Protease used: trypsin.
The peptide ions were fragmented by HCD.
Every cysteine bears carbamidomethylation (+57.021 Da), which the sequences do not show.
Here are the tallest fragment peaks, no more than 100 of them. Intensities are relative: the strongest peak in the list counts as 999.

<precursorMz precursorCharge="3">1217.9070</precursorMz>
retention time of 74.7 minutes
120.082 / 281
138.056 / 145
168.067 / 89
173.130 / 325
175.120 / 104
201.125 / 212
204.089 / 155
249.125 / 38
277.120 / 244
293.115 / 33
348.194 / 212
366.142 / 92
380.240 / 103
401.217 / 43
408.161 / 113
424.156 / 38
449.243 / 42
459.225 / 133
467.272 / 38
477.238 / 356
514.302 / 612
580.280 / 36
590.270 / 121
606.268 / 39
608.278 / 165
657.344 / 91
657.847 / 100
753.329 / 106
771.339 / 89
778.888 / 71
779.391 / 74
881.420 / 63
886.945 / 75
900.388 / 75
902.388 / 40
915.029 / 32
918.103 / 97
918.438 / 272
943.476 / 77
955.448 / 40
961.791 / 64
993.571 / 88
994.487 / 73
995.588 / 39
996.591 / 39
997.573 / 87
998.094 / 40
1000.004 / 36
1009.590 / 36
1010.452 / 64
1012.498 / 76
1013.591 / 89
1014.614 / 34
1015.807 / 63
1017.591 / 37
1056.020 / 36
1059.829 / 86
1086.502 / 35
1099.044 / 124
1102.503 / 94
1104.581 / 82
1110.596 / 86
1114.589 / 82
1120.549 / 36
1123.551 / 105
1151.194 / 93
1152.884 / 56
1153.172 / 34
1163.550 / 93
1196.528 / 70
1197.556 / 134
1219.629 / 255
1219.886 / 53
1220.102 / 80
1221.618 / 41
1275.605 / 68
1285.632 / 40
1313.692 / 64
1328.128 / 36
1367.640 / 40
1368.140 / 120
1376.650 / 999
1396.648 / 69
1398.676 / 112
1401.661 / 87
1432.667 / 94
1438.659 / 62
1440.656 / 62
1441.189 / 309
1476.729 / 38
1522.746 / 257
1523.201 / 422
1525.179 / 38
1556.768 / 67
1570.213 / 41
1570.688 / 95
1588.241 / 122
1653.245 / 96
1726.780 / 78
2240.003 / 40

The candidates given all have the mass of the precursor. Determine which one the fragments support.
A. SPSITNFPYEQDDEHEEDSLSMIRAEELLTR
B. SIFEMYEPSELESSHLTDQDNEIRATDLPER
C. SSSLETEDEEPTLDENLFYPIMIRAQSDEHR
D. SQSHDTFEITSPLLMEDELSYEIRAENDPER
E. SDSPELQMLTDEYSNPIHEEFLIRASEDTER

Final answer: B, SIFEMYEPSELESSHLTDQDNEIRATDLPER.

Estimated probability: 99%
Identified fragments:
y1: 175.120
y3: 401.217
y4: 514.302
y11: 1313.692
y11^2: 657.344
y13: 1556.768
y13^2: 778.888
y16^2: 943.476
y19^2: 1099.044
y20^2: 1163.550
y21^2: 1220.102
y23^2: 1328.128
y24^2: 1376.650
y25^2: 1441.189
y27^2: 1588.241
y29^3: 1151.194
b2: 201.125
b3: 348.194
b4: 477.238
b5: 608.278
b6: 771.339
b7: 900.388
y22-H2O^2: 1275.605
y24-H2O^2: 1367.640
y24-NH3^2: 1368.140
y25-NH3^2: 1432.667
b4-H2O: 459.225
b5-H2O: 590.270
b6-H2O: 753.329
a2: 173.130
a4: 449.243
a5: 580.280
FE-CO internal: 249.125
FE internal: 277.120
YE internal: 293.115
FEM internal: 408.161
EMY internal: 424.156
Imm-F: 120.082
y11^2+i: 657.847
y13^2+i: 779.391